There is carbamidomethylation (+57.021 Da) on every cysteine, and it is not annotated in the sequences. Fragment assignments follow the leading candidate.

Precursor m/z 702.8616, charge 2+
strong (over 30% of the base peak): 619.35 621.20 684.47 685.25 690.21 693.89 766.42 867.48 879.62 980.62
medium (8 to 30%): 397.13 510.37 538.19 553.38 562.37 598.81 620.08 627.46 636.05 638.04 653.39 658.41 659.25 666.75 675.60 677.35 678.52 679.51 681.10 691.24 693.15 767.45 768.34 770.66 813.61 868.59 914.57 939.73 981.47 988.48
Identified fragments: 867.48 -> y9 | 619.35 -> y7 | 980.62 -> y10 | 766.42 -> y8 | 621.20 -> y13^2+ or b6-H2O | 693.89 -> p-H2O^2+ | 538.19 -> b5 | 981.47 -> y10 isotope | 768.34 -> b7-H2O | 510.37 -> a5 | 868.59 -> y9 isotope | 397.13 -> a4 | 562.37 -> y6 | 767.45 -> y8 isotope
Proposed peptide: YGGFLTFGSLASGK 90%
Formula: C66H97N15O19
Calculated mass: 1403.7085 Da
Precursor mass error: +0.1 ppm
Intensity explained: 45%
Cleavages seen: 5 of 13

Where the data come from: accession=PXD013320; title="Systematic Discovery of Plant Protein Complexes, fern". Taxonomy: Ceratopteris richardii. Sample conditions: run type: fraction series; material: frond extract; extract: native extract, size exclusion chromatography. Digestion: trypsin. Source instrument: Orbitrap Fusion. Fragment masses are of low resolution, good to about 0.5 m/z.